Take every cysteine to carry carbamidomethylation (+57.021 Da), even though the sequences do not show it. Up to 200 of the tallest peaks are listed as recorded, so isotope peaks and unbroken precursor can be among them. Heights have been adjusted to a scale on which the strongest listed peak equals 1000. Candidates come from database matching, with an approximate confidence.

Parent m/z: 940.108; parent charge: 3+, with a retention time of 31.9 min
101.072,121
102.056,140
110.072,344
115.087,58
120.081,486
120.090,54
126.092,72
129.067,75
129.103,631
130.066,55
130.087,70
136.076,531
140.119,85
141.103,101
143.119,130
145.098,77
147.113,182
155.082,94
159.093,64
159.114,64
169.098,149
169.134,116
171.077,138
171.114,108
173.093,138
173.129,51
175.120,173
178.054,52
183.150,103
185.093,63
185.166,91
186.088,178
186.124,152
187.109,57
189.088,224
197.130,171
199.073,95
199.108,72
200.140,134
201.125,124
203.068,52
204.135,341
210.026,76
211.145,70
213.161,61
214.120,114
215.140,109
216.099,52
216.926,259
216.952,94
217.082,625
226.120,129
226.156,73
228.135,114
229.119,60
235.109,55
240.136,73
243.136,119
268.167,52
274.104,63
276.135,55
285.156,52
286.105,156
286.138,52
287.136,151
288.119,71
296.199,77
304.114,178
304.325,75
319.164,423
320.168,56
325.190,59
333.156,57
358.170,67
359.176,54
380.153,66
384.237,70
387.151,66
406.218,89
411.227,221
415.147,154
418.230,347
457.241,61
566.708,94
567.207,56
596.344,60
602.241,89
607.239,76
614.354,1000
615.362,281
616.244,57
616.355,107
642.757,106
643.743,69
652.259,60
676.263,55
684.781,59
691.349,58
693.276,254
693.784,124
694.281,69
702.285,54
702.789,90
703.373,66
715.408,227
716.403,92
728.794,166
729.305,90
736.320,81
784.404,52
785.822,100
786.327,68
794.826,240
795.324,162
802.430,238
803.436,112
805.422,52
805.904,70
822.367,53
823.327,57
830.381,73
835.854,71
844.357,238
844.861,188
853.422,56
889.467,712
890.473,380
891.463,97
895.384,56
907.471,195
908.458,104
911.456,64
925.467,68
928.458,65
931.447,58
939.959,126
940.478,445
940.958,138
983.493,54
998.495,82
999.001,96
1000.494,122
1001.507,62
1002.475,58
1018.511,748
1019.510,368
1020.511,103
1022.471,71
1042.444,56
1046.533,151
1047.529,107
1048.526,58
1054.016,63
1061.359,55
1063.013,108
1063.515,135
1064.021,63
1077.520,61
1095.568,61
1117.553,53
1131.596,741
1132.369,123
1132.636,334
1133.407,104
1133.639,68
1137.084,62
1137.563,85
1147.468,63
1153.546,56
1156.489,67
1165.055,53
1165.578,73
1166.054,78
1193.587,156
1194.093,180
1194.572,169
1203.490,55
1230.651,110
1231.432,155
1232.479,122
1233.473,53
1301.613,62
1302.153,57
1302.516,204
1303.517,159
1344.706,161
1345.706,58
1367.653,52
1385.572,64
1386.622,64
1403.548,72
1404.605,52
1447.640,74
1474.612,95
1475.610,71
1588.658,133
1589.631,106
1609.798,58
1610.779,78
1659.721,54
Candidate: TDSEGGFETDAVATANVLESSTPVVDGK with a sodium ion in place of a proton (+21.982 Da); the site is not settled
Assignment confidence: 90%
Measured neutral mass: 2817.302 Da
Fragment assignments:
mz,ion
614.35,y6
1018.51,y10
1131.60,y11
889.47,y9
129.10,y1-H2O
217.08,b2
120.08,imm F
319.16,y3
890.47,y9 isotope
1019.51,y10 isotope
418.23,y4
204.14,y2
615.36,y6 isotope
802.43,y8
715.41,y7
189.09,a2
411.23,PVVD internal
1302.52,b13
147.11,y1
1194.09,y24 2+ isotope
186.09,AN internal
304.11,b3
197.13,PV internal
795.32,a8
1344.71,y13
1303.52,b13 isotope
286.11,b3-H2O
1193.59,y24 2+
415.15,b4-H2O
186.12,y2-H2O
287.14,TAN internal
102.06,imm E
173.09,AT internal
1063.52,y21 2+ isotope
1588.66,b16
143.12,AV-CO internal
1000.49,y10-H2O
243.14,LE internal
169.13,PV-CO internal
214.12,NV internal
803.44,y8 isotope
1230.65,y12
215.14,LE-CO internal
171.11,AV internal
1063.01,y21 2+
616.36,y6 2nd isotope
1020.51,y10 2nd isotope
891.46,y9 2nd isotope
999.00,y20 2+ isotope
1474.61,b15
199.07,b2-H2O
155.08,AT-H2O internal
716.40,y7 isotope
185.17,VL-CO internal
998.50,y20 2+
145.10,AT-CO internal
296.20,PVV internal
199.11,TP internal
1403.55,b14
1475.61,b15 isotope
130.09,y1-NH3
358.17,ATAN internal
1385.57,b14-H2O
274.10,SEG internal
1054.02,y21-H2O 2+
1064.02,y21 2+ 2nd isotope
1301.61,y26 2+
1001.51,y10-H2O isotope
213.16,VL internal
596.34,y6-H2O
1345.71,y13 isotope
823.33,b8
187.11,y2-NH3
320.17,y3 isotope
676.26,b7-H2O
1061.36,b10
1165.06,y23 2+
784.40,y8-H2O
285.16,ANV internal
203.07,DS internal
286.14,STP internal

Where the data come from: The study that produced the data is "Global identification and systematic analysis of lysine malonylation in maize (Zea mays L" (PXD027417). Source species: Zea mays. Qualitative survey of lysine malonylation in maize young leaves. Leaf protein pooled from three plants was digested, fractionated and enriched with an anti-malonyllysine antibody, then analysed by LC-MS/MS to map malonylation sites; there is no comparison between conditions. The sample: strain: Qingnong-11; material: young leaves; time: four-leaf stage; setting: greenhouse, 25 °C; extract: anti-malonyllysine antibody enrichment of tryptic peptides. The peptides come from proteins digested with trypsin. MS instrument: Q Exactive Plus | fragmentation: HCD.